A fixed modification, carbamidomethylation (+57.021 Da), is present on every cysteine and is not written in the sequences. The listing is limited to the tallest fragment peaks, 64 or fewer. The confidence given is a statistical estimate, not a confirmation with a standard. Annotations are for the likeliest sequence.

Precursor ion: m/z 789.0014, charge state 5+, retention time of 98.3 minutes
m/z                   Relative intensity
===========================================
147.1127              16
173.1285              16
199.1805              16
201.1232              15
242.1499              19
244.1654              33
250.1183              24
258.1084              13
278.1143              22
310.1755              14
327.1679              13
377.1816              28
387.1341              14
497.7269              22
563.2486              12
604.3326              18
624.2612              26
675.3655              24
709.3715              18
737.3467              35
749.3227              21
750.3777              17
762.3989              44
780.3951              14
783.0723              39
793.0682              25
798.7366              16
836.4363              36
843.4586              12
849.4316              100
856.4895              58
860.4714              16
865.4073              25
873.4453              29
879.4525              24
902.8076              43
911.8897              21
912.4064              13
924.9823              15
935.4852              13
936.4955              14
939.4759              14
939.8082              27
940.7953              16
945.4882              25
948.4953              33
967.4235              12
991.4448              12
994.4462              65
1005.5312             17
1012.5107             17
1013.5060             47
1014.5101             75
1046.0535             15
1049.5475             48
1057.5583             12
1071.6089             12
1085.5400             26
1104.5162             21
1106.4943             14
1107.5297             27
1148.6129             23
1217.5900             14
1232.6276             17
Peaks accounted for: 497.7269 b8++, 624.2612 b5, 737.3467 b6, 798.7366 y21+++, 836.4363 y22+++, 856.4895 y8, 865.4073 b7, 902.8076 y24+++, 936.4955 y17++, 945.4882 y25+++, 994.4462 b8, 1071.6089 y10, 1107.5297 b9, 1217.5900 b10-H2O
Possible sequences:
1. LHDEEIQELQAQIQEQHVQIDMDVSKPDLTAALR [90%]
Modified residues: none; Formula: C168H274N48O59S; Bonds covered: 11 of 33; Protein match: Vimentin (VIM, P48616); Neutral mass: 3939.971 Da

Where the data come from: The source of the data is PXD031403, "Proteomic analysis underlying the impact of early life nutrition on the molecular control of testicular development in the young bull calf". The sample is from Bos taurus. Sample conditions: material: testes parenchyma. Proteolysis was carried out with trypsin. Fragmentation: HCD; instrument: Q Exactive.